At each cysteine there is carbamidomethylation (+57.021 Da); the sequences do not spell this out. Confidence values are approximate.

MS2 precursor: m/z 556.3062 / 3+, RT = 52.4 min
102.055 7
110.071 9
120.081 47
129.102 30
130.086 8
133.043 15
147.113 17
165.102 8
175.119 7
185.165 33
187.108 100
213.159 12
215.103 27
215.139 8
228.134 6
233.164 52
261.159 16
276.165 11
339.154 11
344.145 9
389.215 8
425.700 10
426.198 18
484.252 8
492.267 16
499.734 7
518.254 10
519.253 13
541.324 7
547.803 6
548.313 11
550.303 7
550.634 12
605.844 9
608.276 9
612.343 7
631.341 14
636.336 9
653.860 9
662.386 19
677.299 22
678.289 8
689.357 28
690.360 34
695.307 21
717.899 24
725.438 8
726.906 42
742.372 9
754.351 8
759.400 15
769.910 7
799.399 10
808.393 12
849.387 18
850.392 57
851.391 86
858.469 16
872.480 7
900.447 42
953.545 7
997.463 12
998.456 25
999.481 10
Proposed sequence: DVELEKEVLKEAHK
Probability correct: 0.99
Molecular formula: C73H123N19O25; Calculated monoisotopic mass: 1665.8938 Da; Precursor error: +1.8 ppm; Share of listed intensity explained: 30%; Cleavages seen: 8 of 13; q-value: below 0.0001
Peak assignments: imm. E at 102.055; imm. H at 110.071; y1-H2O at 129.102; y1-NH3 at 130.086; y1 at 147.113; a2 at 187.108; b2 at 215.103; b3 at 344.145; y4 at 484.252; y9++ at 541.324; precursor-H2O+++ at 550.303; precursor-NH3+++ at 550.634; y10++ at 605.844; y5 at 612.343; y11++ at 662.386; y12-H2O++ at 717.899; y12++ at 726.906; y8 at 953.545
Apparently also in the isolation window: HLGDGQSIVQIENQK (3+), giving y3 at 389.215; y4 at 518.254; b6 at 608.276; y5 at 631.341; b7 at 695.307; y6 at 759.400; b8 at 808.393; y7 at 858.469

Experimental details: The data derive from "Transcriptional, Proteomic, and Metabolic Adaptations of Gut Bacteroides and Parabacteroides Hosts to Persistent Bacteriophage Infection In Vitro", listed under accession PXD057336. Peptides were generated by digestion with trypsin. How were the spectra acquired? On Orbitrap Exploris 480, using HCD.